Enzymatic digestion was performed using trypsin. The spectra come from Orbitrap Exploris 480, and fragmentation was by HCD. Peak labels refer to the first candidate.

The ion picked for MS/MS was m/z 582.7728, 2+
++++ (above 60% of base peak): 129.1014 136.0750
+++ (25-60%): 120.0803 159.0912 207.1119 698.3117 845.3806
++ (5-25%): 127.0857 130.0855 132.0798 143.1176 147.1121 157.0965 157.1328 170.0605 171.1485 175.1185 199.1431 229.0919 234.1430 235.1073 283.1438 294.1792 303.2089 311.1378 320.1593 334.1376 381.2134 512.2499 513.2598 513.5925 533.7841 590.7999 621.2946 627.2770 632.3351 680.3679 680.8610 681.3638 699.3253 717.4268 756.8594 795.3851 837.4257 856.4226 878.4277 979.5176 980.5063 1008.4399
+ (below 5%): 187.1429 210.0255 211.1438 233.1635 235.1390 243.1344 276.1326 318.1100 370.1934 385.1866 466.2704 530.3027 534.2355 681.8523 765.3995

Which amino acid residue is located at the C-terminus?
K = lysine.

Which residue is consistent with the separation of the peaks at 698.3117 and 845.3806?
They sit 147.0689 apart, and that matches phenylalanine (F) (residue mass 147.0684).

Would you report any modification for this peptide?
The answer is no.

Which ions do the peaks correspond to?
m/z 147.1121: y1
m/z 234.1430: y2
m/z 381.2134: y3
m/z 512.2499: y4
m/z 627.2770: y5
m/z 698.3117: y6
m/z 845.3806: y7
m/z 1008.4399: y8
m/z 157.0965: b2
m/z 320.1593: b3
m/z 130.0855: y1-NH3
m/z 129.1014: a2
m/z 207.1119: int FS-CO
m/z 235.1073: int FS
m/z 283.1438: int YF-CO
m/z 311.1378: int YF
m/z 318.1100: int ADM
m/z 334.1376: int FAD
m/z 120.0803: F immonium
m/z 136.0750: Y immonium

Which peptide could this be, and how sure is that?
GVYFADMFSK
Confidence in the match: near certain, 99%

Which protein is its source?
Poly [ADP-ribose] polymerase 1 (parp-1, Q9N4H4), residues 820 to 829.

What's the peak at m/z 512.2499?
m/z 512.2499, ion y4, the last 4 residues (MFSK), charge 1+.

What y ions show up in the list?
y1, y2, y3, y4, y5, y6, y7 and y8.